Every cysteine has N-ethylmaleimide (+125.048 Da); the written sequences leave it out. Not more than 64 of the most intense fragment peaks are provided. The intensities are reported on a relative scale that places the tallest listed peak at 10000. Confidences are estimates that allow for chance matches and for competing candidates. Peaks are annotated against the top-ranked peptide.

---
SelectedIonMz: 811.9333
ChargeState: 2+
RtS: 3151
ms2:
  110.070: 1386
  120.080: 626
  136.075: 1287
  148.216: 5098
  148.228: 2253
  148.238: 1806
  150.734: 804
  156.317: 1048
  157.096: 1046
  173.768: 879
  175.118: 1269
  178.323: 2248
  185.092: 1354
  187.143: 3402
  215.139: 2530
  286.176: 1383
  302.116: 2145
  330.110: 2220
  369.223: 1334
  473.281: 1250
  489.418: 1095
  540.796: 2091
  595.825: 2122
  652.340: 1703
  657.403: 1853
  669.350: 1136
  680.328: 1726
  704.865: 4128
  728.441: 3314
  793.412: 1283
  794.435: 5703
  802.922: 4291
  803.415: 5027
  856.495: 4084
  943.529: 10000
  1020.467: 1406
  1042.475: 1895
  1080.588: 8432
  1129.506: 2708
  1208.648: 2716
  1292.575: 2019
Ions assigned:
175.118  y1+
473.281  y4+
657.403  y6+
728.441  y7+
856.495  y8+
943.529  y9+
1080.588  y10+
540.796  y10++
1208.648  y11+
669.350  y12++
704.865  y13++
215.139  b2+
286.176  b3+
680.328  b6+
595.825  y11-H2O++
1020.467  b10-NH3+
187.143  a2+
652.340  a6+
802.922  p-H2O++
803.415  p-NH3++
110.070  imm(H)
Leading candidate: TLAEQHSQAAINAIR
Estimated confidence: 99%
Modifications: none
Backbone bonds with an ion: 10 of 14
Protein match: (2E,6E)-farnesyl diphosphate synthase (FGENESH: predicted gene_1.470, A0A0K3C4P3)
Protein positions: 475-489
Neutral mass: 1621.852 Da
Specificity: one end was not made by the enzyme
Order not shown by the fragments: T1-L2, A10-I11, N12-I14

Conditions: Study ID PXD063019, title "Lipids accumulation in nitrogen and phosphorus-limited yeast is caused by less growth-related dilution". The study's record names Yarrowia lipolytica and Rhodotorula toruloides. Conditions of this sample: strain: IFO0880; material: cells; method: label-free data-dependent acquisition, Orbitrap Fusion Lumos. Digested with trypsin. Fragmentation by HCD.